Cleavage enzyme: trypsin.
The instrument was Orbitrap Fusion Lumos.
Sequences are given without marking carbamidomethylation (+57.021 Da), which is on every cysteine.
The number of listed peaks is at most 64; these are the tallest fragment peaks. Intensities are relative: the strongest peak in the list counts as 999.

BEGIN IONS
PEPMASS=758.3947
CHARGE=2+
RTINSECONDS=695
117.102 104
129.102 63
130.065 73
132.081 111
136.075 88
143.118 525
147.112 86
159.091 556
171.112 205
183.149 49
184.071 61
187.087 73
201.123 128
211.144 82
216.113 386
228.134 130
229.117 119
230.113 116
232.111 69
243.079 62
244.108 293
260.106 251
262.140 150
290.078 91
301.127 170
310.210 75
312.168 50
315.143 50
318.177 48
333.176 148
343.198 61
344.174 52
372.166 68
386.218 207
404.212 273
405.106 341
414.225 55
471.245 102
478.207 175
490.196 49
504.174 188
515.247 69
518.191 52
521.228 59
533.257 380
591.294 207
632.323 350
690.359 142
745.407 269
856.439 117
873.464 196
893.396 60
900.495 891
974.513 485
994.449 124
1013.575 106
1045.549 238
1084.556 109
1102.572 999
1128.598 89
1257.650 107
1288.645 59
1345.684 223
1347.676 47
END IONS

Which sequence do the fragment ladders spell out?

The precursor ion at m/z 758.3947 carries charge 2+, so its neutral mass is 1514.775 Da.

y series (read from the C-terminus; start 19.018, water plus a proton):
y1 147.112: +128.094 = K
y2 262.140: +115.028 = D
y3 333.176: +71.036 = A
y4 404.212: +71.036 = A
y5 533.257: +129.045 = E
y6 632.323: +99.066 = V
y7 745.407: +113.084 = L/I
y8 873.464: +128.057 = Q
y9 974.513: +101.049 = T
y10 1045.549: +71.036 = A
y11 1102.572: +57.023 = G
y12 1288.645: +186.073 = W
y13 1345.684: +57.039 = G
Remainder from the last y ion to MH+: 170.10 = possibly A + V, or G + L/I

We read the b series from the N-terminus, starting from a proton (1.007):
b2 171.112: +170.105 = possibly A + V, or G + L/I
b3 228.134: +57.022 = G

The steps fix [170.105 Da]GWGATQLVEAADK, where a mass stands for residues that they leave open. Mass does not tell L from I, so L stands for either.

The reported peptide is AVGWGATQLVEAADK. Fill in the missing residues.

170.105 Da is AV, whose residues add up to 170.106.
Calculated mass 1514.773 Da; observed 1514.775 Da.

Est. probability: 99%
Annotation: 147.112: y1 | 262.140: y2 | 333.176: y3 | 404.212: y4 | 533.257: y5 | 632.323: y6 | 745.407: y7 | 873.464: y8 | 974.513: y9 | 1045.549: y10 | 1102.572: y11 | 1288.645: y12 | 1345.684: y13 | 171.112: b2 | 228.134: b3 | 129.102: y1-H2O | 515.247: y5-H2O | 856.439: y8-NH3 | 1084.556: y11-H2O | 143.118: a2 | 201.123: internal-VE-CO | 216.113: internal-GW-CO | 229.117: internal-VE | 230.113: internal-TQ | 244.108: internal-GW | 301.127: internal-GWG | 315.143: internal-WGA | 343.198: internal-TQL | 372.166: internal-GWGA | 159.091: W immonium